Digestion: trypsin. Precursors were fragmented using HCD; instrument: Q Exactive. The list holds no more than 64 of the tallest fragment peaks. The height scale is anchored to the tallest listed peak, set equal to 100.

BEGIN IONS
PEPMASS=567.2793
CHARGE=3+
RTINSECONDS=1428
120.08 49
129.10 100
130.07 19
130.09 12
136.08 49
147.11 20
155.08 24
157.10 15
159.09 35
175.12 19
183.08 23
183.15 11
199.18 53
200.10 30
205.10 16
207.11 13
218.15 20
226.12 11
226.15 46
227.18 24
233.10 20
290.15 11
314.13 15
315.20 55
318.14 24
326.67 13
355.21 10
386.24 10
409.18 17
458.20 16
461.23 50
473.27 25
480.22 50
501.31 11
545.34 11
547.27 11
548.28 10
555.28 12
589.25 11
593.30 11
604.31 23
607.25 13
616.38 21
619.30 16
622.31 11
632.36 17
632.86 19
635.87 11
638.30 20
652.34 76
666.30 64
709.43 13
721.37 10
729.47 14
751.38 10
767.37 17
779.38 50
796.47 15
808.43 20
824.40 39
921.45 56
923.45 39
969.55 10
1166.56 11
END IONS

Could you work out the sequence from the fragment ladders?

Precursor record: m/z 567.2793 | charge 3+ | neutral mass 1698.816 Da.

y ladder, starting at 19.018 for water plus a proton, read from the C-terminus:
y2 218.15: +199.13 = possibly A + K
y3 315.20: +97.05 = P
y4 386.24: +71.04 = A
y5 473.27: +87.03 = S
y6 604.31: +131.04 = M
y7 767.37: +163.06 = Y
y8 824.40: +57.03 = G
y9 921.45: +97.05 = P
Remainder from the last y ion to MH+: 778.37 = a gap that this step does not resolve

b-ion ladder, read starting at the N-terminus, from a single proton (1.007):
b ion 409.18: +408.17 = a gap that this step does not resolve
b ion 480.22: +71.04 = A
b ion 666.30: +186.08 = W
b ion 779.38: +113.08 = L/I

Reading, N- to C-terminus: [408.17]AWLPGYMSAP[199.13] (unresolved stretches are given as masses). L stands for leucine or isoleucine, which have the same mass.

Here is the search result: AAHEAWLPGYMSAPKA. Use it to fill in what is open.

The gap of 408.17 is AAHE, calculated 408.176.
The gap of 199.13 is KA, calculated 199.132.
Whole peptide: calculated 1698.819 Da, measured 1698.816.

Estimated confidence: 0.99
Peak assignments: 666.30 [b6] | 921.45 [y9] | 315.20 [y3] | 480.22 [b5] | 779.38 [b7] | 461.23 [y9(2+)] | 136.08 [imm. Y] | 824.40 [y8] | 159.09 [imm. W] | 473.27 [y5] | 318.14 [PGY internal] | 604.31 [y6] | 638.30 [a6] | 218.15 [y2] | 409.18 [b4] | 767.37 [y7] | 607.25 [PGYMSA internal] | 386.24 [y4] | 751.38 [a7]